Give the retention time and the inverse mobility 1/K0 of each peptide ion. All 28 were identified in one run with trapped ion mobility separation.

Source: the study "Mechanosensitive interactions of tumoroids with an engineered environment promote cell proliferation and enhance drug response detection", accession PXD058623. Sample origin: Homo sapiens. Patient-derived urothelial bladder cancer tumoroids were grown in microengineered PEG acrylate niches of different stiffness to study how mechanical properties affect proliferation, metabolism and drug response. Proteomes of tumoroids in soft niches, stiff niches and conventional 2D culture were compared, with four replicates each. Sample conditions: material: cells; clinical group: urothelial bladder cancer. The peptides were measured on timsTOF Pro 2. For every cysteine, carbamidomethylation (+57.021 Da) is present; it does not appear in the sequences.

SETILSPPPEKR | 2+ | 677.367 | 11.3 min | 0.927
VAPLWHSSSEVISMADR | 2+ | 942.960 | 28.3 min | 1.117
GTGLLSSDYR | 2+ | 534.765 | 17.3 min | 0.834
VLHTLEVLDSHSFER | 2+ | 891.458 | 24.2 min | 1.131
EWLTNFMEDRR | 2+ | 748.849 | 31.0 min | 0.990
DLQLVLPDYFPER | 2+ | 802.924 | 40.0 min | 1.012
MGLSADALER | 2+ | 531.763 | 20.8 min | 0.828
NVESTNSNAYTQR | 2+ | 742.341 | 6.4 min | 0.937
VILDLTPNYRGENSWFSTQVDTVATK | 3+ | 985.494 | 35.2 min | 0.999
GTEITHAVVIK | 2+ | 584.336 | 12.5 min | 0.884
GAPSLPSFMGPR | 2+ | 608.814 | 29.4 min | 0.865
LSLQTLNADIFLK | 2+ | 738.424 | 39.0 min | 0.992
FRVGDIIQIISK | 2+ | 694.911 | 37.1 min | 0.937
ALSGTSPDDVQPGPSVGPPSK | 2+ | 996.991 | 16.6 min | 1.112
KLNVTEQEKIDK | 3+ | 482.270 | 6.6 min | 0.758
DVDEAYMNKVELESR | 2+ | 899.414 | 21.3 min | 1.073
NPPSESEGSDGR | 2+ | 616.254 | 3.8 min | 0.840
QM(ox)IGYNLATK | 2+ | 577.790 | 15.5 min | 0.873
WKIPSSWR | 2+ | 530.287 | 23.8 min | 0.840
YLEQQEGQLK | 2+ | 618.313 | 9.9 min | 0.893
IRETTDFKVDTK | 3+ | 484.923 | 8.6 min | 0.761
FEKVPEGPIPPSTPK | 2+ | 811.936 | 17.1 min | 1.019
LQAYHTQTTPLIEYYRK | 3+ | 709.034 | 20.5 min | 0.916
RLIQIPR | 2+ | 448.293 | 14.8 min | 0.811
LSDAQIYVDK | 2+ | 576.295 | 15.7 min | 0.861
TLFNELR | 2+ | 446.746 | 24.0 min | 0.790
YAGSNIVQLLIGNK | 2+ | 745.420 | 40.0 min | 0.975
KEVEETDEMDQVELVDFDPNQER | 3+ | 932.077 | 29.9 min | 0.951